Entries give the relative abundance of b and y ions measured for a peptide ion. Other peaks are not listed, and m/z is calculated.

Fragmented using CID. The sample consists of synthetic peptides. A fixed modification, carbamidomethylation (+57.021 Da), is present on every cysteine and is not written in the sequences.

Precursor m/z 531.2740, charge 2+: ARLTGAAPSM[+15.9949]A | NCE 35
237.0903: 30 <y2>
324.1224: 20 <y3>
413.2325: 10 <b9++>
421.1751: 889 <y4>
442.2773: 50 <b4>
486.7502: 420 <b10++>
492.2122: 190 <y5>
495.7555: 20 <y10++>
499.2987: 130 <b5>
570.3358: 180 <b6>
620.2708: 30 <y7>
641.3729: 999 <b7>
738.4257: 20 <b8>
825.4577: 60 <b9>
834.4026: 20 <y9>

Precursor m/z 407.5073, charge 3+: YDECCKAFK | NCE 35
147.1128: 40 <y1>
279.0975: 100 <b2>
294.1812: 20 <y2>
327.1756: 20 <y5++>
365.2183: 40 <y3>
464.1704: 20 <b7++>
471.7122: 519 <y7++>
529.2257: 999 <y8++>
537.7046: 20 <b8++>

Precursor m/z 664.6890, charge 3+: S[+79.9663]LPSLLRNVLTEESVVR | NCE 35
274.1874: 116 <y2>
281.0897: 58 <b2>
359.6901: 29 <y6++>
373.2558: 203 <y3>
378.1425: 29 <b3>
410.2140: 145 <y7++>
460.2878: 304 <y4>
466.7560: 101 <y8++>
516.2902: 29 <y9++>
530.7812: 188 <b9++>
573.3117: 101 <y10++>
578.2585: 101 <b5>
587.3232: 203 <b10++>
589.3304: 753 <y5>
637.8470: 188 <b11++>
651.3622: 116 <y11++>
702.3683: 29 <b12++>
707.9042: 174 <y12++>
718.3730: 637 <y6>
764.4463: 58 <y13++>
766.8896: 188 <b13++>
807.9623: 72 <y14++>
810.4056: 159 <b14++>
819.4207: 927 <y7>
847.4437: 101 <b7>
856.4887: 999 <y15++>
859.9399: 116 <b15++>
909.4741: 43 <b16++>
932.5048: 391 <y8>
961.4866: 29 <b8>
1060.5551: 101 <b9>
1173.6392: 72 <b10>

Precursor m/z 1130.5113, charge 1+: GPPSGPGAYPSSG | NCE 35
396.1878: 20 <b5>
510.2195: 30 <y5>
550.2620: 20 <b7>
621.2991: 160 <b8>
735.3308: 220 <y8>
784.3624: 999 <b9>
792.3522: 150 <y9>
879.3843: 20 <y10>
881.4152: 40 <b10>
968.4472: 60 <b11>
976.4371: 340 <y11>
1055.4792: 90 <b12>

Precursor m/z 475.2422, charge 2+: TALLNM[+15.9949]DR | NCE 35
173.0921: 210 <b2>
175.1190: 70 <y1>
276.1158: 20 <y4++>
286.1761: 320 <b3>
290.1459: 100 <y2>
332.6578: 20 <y5++>
389.1998: 999 <y6++>
399.2602: 200 <b4>
424.7184: 50 <y7++>
437.1813: 100 <y3>
513.3031: 20 <b5>
551.2242: 709 <y4>
660.3385: 30 <b6>
664.3083: 669 <y5>
775.3655: 30 <b7>
777.3923: 519 <y6>

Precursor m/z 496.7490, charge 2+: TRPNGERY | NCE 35
182.0812: 129 <y1>
258.1561: 290 <b2>
338.1823: 354 <y2>
368.1747: 193 <y6++>
406.2121: 451 <b7++>
446.2252: 97 <y7++>
467.2249: 129 <y3>
469.2518: 97 <b4>
524.2463: 64 <y4>
526.2732: 64 <b5>
638.2892: 64 <y5>
655.3158: 387 <b6>
735.3420: 999 <y6>
811.4169: 129 <b7>

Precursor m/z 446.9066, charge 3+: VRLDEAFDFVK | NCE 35
147.1128: 50 <y1>
185.1341: 20 <b3++>
197.1284: 40 <y3++>
242.6475: 70 <b4++>
246.1812: 40 <y2>
254.6419: 20 <y4++>
256.1768: 50 <b2>
307.1689: 220 <b5++>
328.1761: 889 <y5++>
342.6874: 899 <b6++>
363.6947: 300 <y6++>
369.2609: 40 <b3>
393.2496: 130 <y3>
416.2216: 270 <b7++>
428.2160: 220 <y7++>
473.7351: 100 <b8++>
484.2878: 100 <b4>
485.7295: 40 <y8++>
508.2766: 559 <y4>
542.2715: 50 <y9++>
547.2693: 80 <b9++>
596.8035: 160 <b10++>
613.3304: 360 <b5>
620.3220: 30 <y10++>
655.3450: 999 <y5>
684.3675: 390 <b6>
726.3821: 140 <y6>
1093.5312: 10 <b9>

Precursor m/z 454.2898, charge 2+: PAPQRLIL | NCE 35
169.0972: 150 <b2>
245.1860: 20 <y2>
275.6584: 10 <b5++>
332.2005: 120 <b6++>
370.2449: 999 <y6++>
388.7425: 410 <b7++>
405.7634: 40 <y7++>
514.3712: 10 <y4>
550.3096: 10 <b5>
642.4297: 10 <y5>
663.3937: 50 <b6>
739.4825: 559 <y6>
776.4777: 20 <b7>
810.5196: 30 <y7>

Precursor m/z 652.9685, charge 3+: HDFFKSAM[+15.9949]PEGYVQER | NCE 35
200.5844: 20 <b3++>
216.6137: 10 <y3++>
274.1186: 220 <b4++>
304.1616: 20 <y2>
338.1661: 10 <b5++>
376.1903: 20 <y6++>
381.6821: 160 <b6++>
400.1616: 350 <b3>
417.2007: 10 <b7++>
432.2201: 280 <y3>
489.2380: 120 <y8++>
490.7184: 110 <b8++>
531.2885: 20 <y4>
539.2448: 80 <b9++>
547.2300: 999 <b4>
598.2742: 380 <y10++>
603.7661: 50 <b10++>
632.2768: 50 <b11++>
641.7902: 40 <y11++>
694.3519: 20 <y5>
705.8377: 210 <y12++>
751.3734: 10 <y6>
762.3569: 190 <b6>
763.3427: 40 <b13++>
779.3719: 60 <y13++>
852.9061: 10 <y14++>
891.8932: 30 <b15++>
910.4196: 10 <y15++>
977.4687: 130 <y8>
980.4294: 60 <b8>
1077.4822: 20 <b9>
1195.5413: 20 <y10>
1410.6682: 50 <y12>

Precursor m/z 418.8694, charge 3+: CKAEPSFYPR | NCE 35
136.5895: 50 <y2++>
175.1190: 50 <y1>
218.1212: 60 <y3++>
245.1099: 30 <b4++>
272.1717: 360 <y2>
289.1329: 20 <b2>
291.6554: 529 <y4++>
293.6363: 190 <b5++>
335.1714: 20 <y5++>
337.1523: 999 <b6++>
360.1700: 10 <b3>
383.6978: 559 <y6++>
410.6866: 629 <b7++>
435.2350: 779 <y3>
483.7376: 100 <y8++>
489.2126: 170 <b4>
492.2182: 270 <b8++>
540.7446: 10 <b9++>
547.7851: 10 <y9++>
582.3035: 599 <y4>
586.2654: 110 <b5>
669.3355: 110 <y5>
673.2974: 260 <b6>
766.3882: 20 <y6>
820.3658: 70 <b7>

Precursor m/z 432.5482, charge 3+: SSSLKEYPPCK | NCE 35
147.1128: 94 <y1>
175.0713: 187 <b2>
251.1281: 500 <y4++>
316.6661: 62 <b6++>
332.6598: 31 <y5++>
375.1874: 94 <b4>
397.1811: 62 <y6++>
398.1978: 375 <b7++>
404.1962: 531 <y3>
446.7242: 219 <b8++>
461.2286: 62 <y7++>
501.2490: 593 <y4>
503.2824: 62 <b5>
517.7706: 156 <y8++>
561.2866: 999 <y9++>
575.2659: 94 <b10++>
604.8026: 156 <y10++>
632.3250: 62 <b6>
795.3883: 187 <b7>

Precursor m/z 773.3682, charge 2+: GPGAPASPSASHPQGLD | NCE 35
283.1401: 200 <b4>
380.1928: 20 <b5>
432.2089: 20 <y4>
451.2299: 90 <b6>
504.7409: 20 <y10++>
509.2411: 20 <b12++>
529.2617: 330 <y5>
538.2620: 140 <b7>
548.2569: 40 <y11++>
621.7968: 120 <b14++>
632.3018: 999 <y13++>
635.3148: 20 <b8>
650.3074: 40 <b15++>
666.3206: 70 <y6>
667.8204: 80 <y14++>
696.3311: 40 <y15++>
706.8495: 420 <b16++>
722.3468: 30 <b9>
744.8575: 60 <y16++>
753.3526: 70 <y7>
793.3839: 20 <b10>
824.3897: 40 <y8>
880.4159: 30 <b11>
911.4218: 30 <y9>
1008.4745: 549 <y10>
1017.4749: 350 <b12>
1095.5065: 230 <y11>
1166.5437: 40 <y12>
1263.5964: 869 <y13>
1334.6335: 20 <y14>
1391.6550: 20 <y15>

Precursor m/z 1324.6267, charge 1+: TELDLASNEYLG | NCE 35
572.2926: 20 <b5>
643.3297: 60 <b6>
682.3043: 50 <y6>
730.3618: 40 <b7>
753.3414: 50 <y7>
844.4047: 40 <b8>
866.4254: 60 <y8>
973.4473: 380 <b9>
981.4524: 30 <y9>
1094.5364: 60 <y10>
1136.5106: 759 <b10>
1249.5947: 999 <b11>

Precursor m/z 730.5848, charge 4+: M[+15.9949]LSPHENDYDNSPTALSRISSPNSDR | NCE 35
261.1267: 30 <b2>
348.1588: 20 <b3>
470.6951: 40 <b8++>
500.9304: 370 <y14+++>
529.9410: 20 <y15+++>
552.2267: 40 <b9++>
559.7811: 50 <y10++>
567.9553: 20 <y16+++>
582.2704: 10 <b5>
588.2736: 30 <y5>
609.7402: 110 <b10++>
616.3231: 50 <y11++>
651.8417: 70 <y12++>
660.6521: 20 <y18+++>
666.7617: 90 <b11++>
675.3057: 30 <y6>
682.3058: 20 <b18+++>
698.9944: 30 <y19+++>
702.3655: 180 <y13++>
710.2777: 240 <b12++>
711.3130: 410 <b6>
720.0005: 10 <b19+++>
750.8919: 999 <y14++>
762.3376: 20 <y7>
780.0229: 10 <y21+++>
794.4079: 180 <y15++>
825.7092: 90 <y22+++>
844.8465: 10 <b15++>
851.4294: 160 <y16++>
858.0601: 60 <y23+++>
875.4218: 40 <y8>
887.0708: 230 <y24+++>
901.3885: 20 <b16++>
908.9428: 190 <y17++>
924.7655: 30 <y25+++>
940.3829: 40 <b8>
990.4745: 20 <y18++>
1103.4463: 30 <b9>
1105.0094: 10 <y20++>
1218.4731: 30 <b10>
1332.5161: 10 <b11>
1419.5481: 40 <b12>